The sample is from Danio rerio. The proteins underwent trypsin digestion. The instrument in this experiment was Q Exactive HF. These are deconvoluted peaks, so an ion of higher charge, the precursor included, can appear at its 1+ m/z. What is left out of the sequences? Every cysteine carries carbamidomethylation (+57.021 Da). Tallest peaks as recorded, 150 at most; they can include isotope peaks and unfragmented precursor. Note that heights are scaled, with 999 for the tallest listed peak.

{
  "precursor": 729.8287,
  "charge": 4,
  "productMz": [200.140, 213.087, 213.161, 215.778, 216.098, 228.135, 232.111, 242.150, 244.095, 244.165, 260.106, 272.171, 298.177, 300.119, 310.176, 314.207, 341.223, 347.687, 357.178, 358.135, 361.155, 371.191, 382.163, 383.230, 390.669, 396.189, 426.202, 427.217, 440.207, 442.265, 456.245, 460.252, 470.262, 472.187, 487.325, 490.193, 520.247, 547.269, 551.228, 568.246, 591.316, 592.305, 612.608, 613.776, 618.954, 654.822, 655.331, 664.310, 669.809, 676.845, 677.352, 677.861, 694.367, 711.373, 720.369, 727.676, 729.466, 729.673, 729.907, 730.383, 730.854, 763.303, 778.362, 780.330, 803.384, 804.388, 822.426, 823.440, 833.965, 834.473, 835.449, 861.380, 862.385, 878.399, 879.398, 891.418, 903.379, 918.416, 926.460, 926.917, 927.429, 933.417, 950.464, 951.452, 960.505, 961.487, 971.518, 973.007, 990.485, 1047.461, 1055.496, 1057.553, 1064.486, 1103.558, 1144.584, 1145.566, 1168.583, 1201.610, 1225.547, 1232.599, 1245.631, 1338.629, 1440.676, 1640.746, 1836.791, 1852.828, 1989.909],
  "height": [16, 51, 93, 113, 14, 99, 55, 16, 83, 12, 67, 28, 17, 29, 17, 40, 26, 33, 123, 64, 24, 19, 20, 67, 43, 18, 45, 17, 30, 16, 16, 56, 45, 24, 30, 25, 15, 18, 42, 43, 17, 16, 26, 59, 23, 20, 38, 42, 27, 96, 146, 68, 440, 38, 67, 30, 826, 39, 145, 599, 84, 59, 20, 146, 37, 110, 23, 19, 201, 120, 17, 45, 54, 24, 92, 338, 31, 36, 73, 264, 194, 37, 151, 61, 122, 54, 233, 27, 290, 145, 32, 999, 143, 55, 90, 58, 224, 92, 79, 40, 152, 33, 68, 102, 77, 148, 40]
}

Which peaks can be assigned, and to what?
{"460.252": "y4", "694.367": "y6 +PH", "347.687": "y6²⁺", "822.426": "y7 +Q", "1225.547": "y11", "1338.629": "y12 +L", "669.809": "y12²⁺", "1640.746": "y15 +SSQ", "878.399": "y16²⁺ +D", "1852.828": "y17 +P", "926.917": "y17²⁺", "216.098": "b2 +QS", "568.246": "b5 +HQS", "780.330": "b7 +PD", "390.669": "b7²⁺", "879.398": "b8 +V", "440.207": "b8²⁺", "1064.486": "b10 +AN", "918.416": "y17-NH3²⁺", "232.111": "b4-H2O²⁺", "551.228": "b5-NH3", "763.303": "b7-NH3", "382.163": "b7-NH3²⁺", "861.380": "b8-H2O", "862.385": "b8-NH3", "933.417": "b9-NH3", "1047.461": "b10-NH3", "244.095": "DGA internal", "300.119": "SPD internal"}

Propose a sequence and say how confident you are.
QSHQSPDVANPDSSQLCDGAQPHGIDR
Assignment confidence: firm, 99%

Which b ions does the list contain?
b2, b5, b7, b8 and b10.

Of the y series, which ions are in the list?
y4, y6, y7, y11, y12, y15, y16 and y17.

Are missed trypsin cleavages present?
No missed sites.